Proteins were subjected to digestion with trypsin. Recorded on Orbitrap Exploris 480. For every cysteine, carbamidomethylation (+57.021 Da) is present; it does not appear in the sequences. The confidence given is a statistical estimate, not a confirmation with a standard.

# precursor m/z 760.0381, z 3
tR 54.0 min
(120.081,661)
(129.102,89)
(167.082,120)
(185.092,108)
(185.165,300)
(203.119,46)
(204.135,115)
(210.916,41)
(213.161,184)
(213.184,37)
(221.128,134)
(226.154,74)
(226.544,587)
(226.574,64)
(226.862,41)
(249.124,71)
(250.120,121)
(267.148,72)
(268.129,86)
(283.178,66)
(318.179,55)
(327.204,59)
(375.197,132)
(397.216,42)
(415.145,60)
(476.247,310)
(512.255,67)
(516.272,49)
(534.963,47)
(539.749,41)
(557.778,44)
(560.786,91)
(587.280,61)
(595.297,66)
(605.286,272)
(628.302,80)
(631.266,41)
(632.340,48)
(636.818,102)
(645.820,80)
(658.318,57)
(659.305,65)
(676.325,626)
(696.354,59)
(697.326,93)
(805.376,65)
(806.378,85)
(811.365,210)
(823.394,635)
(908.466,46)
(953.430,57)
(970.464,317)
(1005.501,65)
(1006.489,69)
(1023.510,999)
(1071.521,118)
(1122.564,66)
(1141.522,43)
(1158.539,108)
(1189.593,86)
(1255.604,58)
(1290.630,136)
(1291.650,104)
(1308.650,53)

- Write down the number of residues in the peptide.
  22 residues.

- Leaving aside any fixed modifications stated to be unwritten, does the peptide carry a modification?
  None to report.

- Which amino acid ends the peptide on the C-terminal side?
  Lysine, written K.

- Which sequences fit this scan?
  LVNGPKPDSDPSTFFAETGNGK
Probability: 0.99

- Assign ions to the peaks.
  120.081 (immonium F), 129.102 (y1-H2O), 167.082 (int PS-H2O), 185.092 (int PS), 185.165 (a2), 204.135 (y2), 213.161 (b2), 221.128 (int TF-CO), 226.154 (int PK), 249.124 (int TF), 283.178 (int GPK), 318.179 (y3), 327.204 (b3), 375.197 (y4), 415.145 (int PDSD), 476.247 (y5), 512.255 (b10++), 560.786 (b11++), 587.280 (y6-H2O), 595.297 (b12-H2O++), 605.286 (y6), 628.302 (y12++), 645.820 (b13-H2O++), 658.318 (y7-H2O), 659.305 (y7-NH3), 676.325 (y7), 805.376 (y8-H2O), 806.378 (y8-NH3), 823.394 (y8), 908.466 (b9), 953.430 (y9-NH3), 970.464 (y9), 1005.501 (b10-H2O), 1006.489 (b10-NH3), 1023.510 (b10), 1071.521 (y10), 1141.522 (y11-NH3), 1158.539 (y11), 1189.593 (b12-H2O), 1255.604 (y12), 1290.630 (b13-H2O), 1308.650 (b13)

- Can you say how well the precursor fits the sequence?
  With a calculated m/z of 760.0377, the error comes to +0.5 ppm.

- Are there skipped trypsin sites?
  Zero missed sites.